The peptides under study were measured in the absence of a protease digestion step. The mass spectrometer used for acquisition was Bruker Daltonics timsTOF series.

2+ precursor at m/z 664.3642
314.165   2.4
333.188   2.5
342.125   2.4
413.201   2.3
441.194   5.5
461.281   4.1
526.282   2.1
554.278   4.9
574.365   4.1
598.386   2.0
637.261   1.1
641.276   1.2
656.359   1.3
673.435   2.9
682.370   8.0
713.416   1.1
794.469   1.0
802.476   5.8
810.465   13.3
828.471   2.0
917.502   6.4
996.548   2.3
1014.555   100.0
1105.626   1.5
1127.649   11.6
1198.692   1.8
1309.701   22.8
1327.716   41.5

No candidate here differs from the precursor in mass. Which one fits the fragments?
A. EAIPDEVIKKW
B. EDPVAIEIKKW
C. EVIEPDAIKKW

Answer: A
The b and y ions that match come to 10 for A, 6 for B and 4 for C.

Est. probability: 99%
Ion assignments: 314.165 b3; 333.188 y2; 342.125 int. PDE; 441.194 int. PDEV; 461.281 y3; 554.278 int. PDEVI; 574.365 y4; 673.435 y5; 682.370 int. PDEVIK; 802.476 y6; 917.502 y7; 996.548 y8-H2O; 1014.555 y8; 1105.626 b10-H2O; 1127.649 y9; 1198.692 y10; 1327.716 parent